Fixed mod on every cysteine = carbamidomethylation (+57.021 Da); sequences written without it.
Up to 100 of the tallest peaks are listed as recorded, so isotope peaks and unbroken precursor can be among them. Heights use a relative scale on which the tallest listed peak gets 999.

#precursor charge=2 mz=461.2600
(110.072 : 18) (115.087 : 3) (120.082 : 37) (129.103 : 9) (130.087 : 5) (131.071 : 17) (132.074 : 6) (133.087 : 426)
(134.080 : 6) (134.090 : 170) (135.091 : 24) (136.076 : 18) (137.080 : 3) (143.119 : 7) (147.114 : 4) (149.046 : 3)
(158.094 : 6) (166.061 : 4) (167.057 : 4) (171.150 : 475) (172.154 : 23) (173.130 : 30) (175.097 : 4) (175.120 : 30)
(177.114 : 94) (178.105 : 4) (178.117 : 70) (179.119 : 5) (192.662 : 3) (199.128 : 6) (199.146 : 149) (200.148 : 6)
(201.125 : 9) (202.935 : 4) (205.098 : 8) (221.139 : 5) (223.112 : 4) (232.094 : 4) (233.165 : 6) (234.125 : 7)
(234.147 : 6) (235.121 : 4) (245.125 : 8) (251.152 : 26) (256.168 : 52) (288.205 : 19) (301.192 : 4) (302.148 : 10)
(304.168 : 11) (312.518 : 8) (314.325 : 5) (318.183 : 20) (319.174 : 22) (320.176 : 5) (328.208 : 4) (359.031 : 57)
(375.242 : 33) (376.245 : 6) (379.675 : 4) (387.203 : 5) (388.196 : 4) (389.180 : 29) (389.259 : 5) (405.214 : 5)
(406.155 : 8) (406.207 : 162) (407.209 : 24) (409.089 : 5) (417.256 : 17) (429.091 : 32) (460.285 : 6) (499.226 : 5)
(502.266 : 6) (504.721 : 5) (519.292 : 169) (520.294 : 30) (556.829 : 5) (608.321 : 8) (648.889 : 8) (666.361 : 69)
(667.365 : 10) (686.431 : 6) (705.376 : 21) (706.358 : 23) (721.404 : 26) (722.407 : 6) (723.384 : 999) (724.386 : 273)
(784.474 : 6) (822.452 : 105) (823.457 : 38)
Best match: VVGFISGSR
Assignment confidence: 90%
Molecular formula: C41H68N12O12; Bond coverage: 7 of 8; Measured neutral mass: 920.505 Da
Matched peaks:
- 120.082: F immonium
- 158.094: y1-NH3
- 171.150: a2
- 172.154: a2 M+1
- 173.130: internal IS-CO
- 175.120: y1
- 199.146: b2
- 200.148: b2 M+1
- 201.125: internal IS
- 205.098: internal GF
- 232.094: internal SGS
- 245.125: y2-NH3
- 256.168: b3
- 302.148: y3-NH3
- 304.168: internal VGF
- 318.183: internal GFI
- 319.174: y3
- 320.176: y3 M+1
- 388.196: y4-H2O
- 389.180: y4-NH3
- 405.214: internal GFIS
- 406.207: y4
- 407.209: y4 M+1
- 417.256: internal VGFI
- 502.266: y5-NH3
- 519.292: y5
- 520.294: y5 M+1
- 666.361: y6
- 667.365: y6 M+1
- 705.376: y7-H2O
- 706.358: y7-NH3
- 723.384: y7
- 724.386: y7 M+1
- 822.452: y8
- 823.457: y8 M+1

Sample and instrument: Species sampled: Homo sapiens. Ions fragmented via HCD.